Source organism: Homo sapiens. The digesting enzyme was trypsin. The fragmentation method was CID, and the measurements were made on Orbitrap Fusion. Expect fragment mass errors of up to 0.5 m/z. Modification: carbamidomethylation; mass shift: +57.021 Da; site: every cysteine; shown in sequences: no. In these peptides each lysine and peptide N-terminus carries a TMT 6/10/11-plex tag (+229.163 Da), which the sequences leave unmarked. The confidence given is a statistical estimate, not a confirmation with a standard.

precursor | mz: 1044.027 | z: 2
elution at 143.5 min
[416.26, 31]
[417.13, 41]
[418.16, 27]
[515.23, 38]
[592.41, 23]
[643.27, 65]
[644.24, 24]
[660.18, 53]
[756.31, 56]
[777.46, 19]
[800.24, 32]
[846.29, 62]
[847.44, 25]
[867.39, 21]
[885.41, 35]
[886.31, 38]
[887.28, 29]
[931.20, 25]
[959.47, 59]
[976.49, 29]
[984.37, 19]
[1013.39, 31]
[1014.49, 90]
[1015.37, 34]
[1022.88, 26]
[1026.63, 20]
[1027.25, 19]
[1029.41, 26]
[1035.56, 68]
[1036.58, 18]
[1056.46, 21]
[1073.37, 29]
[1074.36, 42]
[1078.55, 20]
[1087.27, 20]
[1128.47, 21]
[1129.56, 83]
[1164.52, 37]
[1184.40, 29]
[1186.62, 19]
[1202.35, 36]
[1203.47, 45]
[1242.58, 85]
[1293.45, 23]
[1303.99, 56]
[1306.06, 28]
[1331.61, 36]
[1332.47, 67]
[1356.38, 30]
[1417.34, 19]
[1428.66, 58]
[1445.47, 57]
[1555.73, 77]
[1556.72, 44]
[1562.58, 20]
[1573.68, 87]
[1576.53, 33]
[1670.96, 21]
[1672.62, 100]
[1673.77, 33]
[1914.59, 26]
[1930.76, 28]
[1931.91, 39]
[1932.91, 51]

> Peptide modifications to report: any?
Negative.

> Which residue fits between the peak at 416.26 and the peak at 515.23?
The interval measures 98.97 and matches valine (V), residue mass 99.07.

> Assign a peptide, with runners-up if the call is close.
1) WVQLEENLGENGAWGR (prob. 0.99)

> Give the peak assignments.
* 416.26 = b1
* 418.16 = y3
* 515.23 = b2
* 643.27 = b3
* 644.24 = b3 isotope
* 660.18 = y6
* 756.31 = b4
* 846.29 = y8
* 847.44 = y8 isotope
* 867.39 = b5-H2O
* 885.41 = b5
* 959.47 = y9
* 1014.49 = b6
* 1015.37 = b6 isotope
* 1056.46 = y10-NH3
* 1073.37 = y10
* 1128.47 = b7
* 1184.40 = y11-H2O
* 1202.35 = y11
* 1331.61 = y12

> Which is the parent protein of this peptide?
Band 3 anion transport protein (SLC4A1, P02730), residues 81 to 96.

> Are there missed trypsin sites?
Missed sites: 0.

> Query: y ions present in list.
y3, y6, y8, y9, y10, y11 and y12.